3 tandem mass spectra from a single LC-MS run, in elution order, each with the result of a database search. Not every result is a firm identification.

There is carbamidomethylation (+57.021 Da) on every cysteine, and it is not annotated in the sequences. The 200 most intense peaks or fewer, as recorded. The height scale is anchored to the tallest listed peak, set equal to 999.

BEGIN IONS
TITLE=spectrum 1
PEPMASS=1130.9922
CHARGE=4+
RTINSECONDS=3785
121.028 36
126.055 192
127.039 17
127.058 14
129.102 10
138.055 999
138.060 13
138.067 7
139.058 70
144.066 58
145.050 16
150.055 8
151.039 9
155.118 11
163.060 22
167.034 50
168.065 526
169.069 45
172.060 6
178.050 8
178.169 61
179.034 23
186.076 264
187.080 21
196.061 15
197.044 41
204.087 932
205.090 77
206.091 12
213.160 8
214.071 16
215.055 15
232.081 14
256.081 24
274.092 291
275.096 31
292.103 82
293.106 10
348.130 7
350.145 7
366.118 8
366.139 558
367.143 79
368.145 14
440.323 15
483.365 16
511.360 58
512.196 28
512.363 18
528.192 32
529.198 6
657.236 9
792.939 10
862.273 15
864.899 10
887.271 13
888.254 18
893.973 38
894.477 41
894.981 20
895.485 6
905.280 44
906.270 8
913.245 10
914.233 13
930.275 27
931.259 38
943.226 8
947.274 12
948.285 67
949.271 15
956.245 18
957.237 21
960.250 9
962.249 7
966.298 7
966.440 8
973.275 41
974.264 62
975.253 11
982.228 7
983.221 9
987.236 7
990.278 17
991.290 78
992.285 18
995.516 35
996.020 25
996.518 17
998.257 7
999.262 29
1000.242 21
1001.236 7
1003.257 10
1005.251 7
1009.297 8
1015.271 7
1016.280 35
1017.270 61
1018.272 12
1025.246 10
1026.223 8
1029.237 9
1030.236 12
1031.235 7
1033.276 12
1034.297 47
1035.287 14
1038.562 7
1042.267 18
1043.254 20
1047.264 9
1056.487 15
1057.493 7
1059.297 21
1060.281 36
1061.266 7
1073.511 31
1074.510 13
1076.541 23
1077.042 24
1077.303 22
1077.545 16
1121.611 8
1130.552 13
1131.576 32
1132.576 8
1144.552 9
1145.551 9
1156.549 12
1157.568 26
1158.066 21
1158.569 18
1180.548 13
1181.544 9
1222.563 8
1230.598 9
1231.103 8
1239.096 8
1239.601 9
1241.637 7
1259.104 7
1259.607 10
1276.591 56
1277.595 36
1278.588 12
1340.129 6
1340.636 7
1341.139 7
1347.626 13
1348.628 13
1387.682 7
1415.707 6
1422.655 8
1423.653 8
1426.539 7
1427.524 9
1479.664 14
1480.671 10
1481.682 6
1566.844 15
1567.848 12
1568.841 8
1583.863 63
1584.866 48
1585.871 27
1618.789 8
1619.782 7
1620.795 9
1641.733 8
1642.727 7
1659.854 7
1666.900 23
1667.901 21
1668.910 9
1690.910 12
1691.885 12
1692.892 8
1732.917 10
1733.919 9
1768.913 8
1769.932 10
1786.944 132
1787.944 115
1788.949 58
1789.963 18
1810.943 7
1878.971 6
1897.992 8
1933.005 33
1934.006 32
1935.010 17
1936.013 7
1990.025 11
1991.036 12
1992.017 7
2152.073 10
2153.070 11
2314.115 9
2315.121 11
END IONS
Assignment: no peptide assigned

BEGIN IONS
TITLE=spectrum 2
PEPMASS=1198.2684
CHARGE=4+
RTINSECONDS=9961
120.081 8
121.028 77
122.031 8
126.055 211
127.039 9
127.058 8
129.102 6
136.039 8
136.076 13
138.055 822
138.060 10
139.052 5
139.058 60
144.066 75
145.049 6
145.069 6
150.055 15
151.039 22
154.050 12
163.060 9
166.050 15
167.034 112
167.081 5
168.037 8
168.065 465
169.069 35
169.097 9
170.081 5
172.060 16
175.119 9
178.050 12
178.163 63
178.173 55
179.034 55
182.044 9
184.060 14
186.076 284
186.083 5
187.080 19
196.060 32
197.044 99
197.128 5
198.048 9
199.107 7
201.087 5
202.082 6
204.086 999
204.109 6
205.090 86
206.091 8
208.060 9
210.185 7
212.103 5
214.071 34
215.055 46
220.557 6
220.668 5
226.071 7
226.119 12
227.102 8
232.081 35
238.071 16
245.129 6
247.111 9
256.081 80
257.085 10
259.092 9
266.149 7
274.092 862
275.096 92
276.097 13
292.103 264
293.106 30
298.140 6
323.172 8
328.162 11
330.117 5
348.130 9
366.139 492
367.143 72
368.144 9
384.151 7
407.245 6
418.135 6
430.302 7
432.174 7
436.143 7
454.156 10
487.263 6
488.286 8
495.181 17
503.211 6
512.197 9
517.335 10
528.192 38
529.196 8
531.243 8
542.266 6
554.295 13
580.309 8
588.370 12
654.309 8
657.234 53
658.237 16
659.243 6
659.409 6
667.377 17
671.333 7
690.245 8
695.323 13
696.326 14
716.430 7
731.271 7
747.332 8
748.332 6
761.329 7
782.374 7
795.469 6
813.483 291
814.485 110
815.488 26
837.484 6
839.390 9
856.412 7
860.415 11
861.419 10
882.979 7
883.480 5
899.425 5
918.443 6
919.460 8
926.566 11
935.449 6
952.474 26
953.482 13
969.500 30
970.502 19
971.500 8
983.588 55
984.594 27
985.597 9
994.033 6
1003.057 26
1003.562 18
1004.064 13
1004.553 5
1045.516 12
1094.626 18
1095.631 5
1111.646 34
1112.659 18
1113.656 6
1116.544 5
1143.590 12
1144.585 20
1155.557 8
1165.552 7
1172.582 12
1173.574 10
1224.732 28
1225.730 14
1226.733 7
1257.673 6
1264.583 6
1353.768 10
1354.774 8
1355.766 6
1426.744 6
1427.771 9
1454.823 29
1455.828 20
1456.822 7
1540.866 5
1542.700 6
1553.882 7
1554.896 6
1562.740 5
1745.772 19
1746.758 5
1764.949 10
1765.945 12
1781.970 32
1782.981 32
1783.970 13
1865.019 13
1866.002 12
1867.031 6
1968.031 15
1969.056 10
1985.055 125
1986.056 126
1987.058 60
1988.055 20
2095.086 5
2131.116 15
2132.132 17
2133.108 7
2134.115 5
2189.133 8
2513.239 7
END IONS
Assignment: NN[+3007.0580]VTEIQGIPGAASGLIK selected as M+1 [90%]
Modifications: an N-glycan of composition HexNAc5Hex6Fuc1NeuAc3 on N2
Elemental formula: C192H318N30O109
Backbone bonds with an ion: 8 of 17
Order taken from the database: N1-V3, P10-A12, A13-K18
What each peak is:
129.102  y1-H2O
138.055  HexNAc fragment
139.058  HexNAc fragment 13C
144.066  HexNAc fragment
145.069  HexNAc fragment 13C
168.065  HexNAc-2H2O
169.069  HexNAc-2H2O 13C
186.076  HexNAc-H2O
187.080  HexNAc-H2O 13C
204.086  HexNAc
205.090  HexNAc 13C
226.119  internal PGA
274.092  NeuAc-H2O
275.096  NeuAc-H2O 13C
276.097  NeuAc-H2O 13C2
292.103  NeuAc
293.106  NeuAc 13C
328.162  b3
366.139  HexHexNAc
367.143  HexHexNAc 13C
368.144  HexHexNAc 13C2
528.192  Hex2HexNAc
529.196  Hex2HexNAc 13C
588.370  y6
657.234  HexHexNAcNeuAc
658.237  HexHexNAcNeuAc 13C
659.243  HexHexNAcNeuAc 13C2
813.483  y9
814.485  y9 13C
815.488  y9 13C2
926.566  y10
952.474  b9-NH3
953.482  b9-NH3 13C
969.500  b9
970.502  b9 13C
971.500  b9 13C2
983.588  y11
984.594  y11 13C
985.597  y11 13C2
1094.626  y12-NH3
1095.631  y12-NH3 13C
1111.646  y12
1112.659  y12 13C
1113.656  y12 13C2
1224.732  y13
1225.730  y13 13C
1226.733  y13 13C2
1353.768  y14
1354.774  y14 13C
1355.766  y14 13C2
1454.823  y15
1455.828  y15 13C
1456.822  y15 13C2
1781.970  Y0
1782.981  Y0 13C
1783.970  Y0 13C2
1985.055  Y1
1986.056  Y1 13C
1987.058  Y1 13C2
1988.055  Y1 13C3
2131.116  Y1+Fuc
2132.132  Y1+Fuc 13C

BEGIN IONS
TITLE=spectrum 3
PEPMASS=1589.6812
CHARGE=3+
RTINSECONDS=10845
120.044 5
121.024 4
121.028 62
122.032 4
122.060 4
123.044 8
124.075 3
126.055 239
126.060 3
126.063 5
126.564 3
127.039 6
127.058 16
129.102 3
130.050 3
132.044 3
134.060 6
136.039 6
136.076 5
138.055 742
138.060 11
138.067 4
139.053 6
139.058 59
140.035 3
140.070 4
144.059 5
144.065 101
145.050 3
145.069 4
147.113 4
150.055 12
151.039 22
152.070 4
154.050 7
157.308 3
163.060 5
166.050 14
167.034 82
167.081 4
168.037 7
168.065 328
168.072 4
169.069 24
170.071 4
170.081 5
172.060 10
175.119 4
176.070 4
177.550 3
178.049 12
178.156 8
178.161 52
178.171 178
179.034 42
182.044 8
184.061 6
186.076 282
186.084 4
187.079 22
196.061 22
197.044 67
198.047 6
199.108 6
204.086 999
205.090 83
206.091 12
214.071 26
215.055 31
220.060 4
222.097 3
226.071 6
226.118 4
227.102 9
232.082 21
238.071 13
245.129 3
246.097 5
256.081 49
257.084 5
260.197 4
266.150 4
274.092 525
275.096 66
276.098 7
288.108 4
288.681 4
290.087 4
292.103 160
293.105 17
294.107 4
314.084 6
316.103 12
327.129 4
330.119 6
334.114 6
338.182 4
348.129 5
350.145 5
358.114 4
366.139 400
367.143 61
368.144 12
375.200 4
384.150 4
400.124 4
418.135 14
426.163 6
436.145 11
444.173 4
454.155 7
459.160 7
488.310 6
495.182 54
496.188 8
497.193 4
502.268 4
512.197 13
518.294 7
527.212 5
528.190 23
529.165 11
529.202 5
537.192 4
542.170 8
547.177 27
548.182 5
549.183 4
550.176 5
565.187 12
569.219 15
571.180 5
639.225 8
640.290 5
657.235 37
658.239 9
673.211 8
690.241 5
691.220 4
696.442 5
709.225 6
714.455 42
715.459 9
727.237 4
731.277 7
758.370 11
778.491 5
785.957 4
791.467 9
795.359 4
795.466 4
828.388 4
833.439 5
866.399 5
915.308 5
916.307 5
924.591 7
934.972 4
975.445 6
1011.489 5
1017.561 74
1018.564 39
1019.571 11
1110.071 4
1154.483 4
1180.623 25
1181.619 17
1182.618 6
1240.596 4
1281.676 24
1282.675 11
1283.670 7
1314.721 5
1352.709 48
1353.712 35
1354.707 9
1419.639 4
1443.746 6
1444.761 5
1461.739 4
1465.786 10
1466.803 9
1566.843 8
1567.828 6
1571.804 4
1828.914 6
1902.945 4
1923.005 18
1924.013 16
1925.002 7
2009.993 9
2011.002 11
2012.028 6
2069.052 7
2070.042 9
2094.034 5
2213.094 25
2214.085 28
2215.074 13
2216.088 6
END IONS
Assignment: unassigned

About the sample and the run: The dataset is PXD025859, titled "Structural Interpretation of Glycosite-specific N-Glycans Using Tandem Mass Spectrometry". Peptides were produced with trypsin as the protease. Measured on Orbitrap Fusion Lumos (HCD).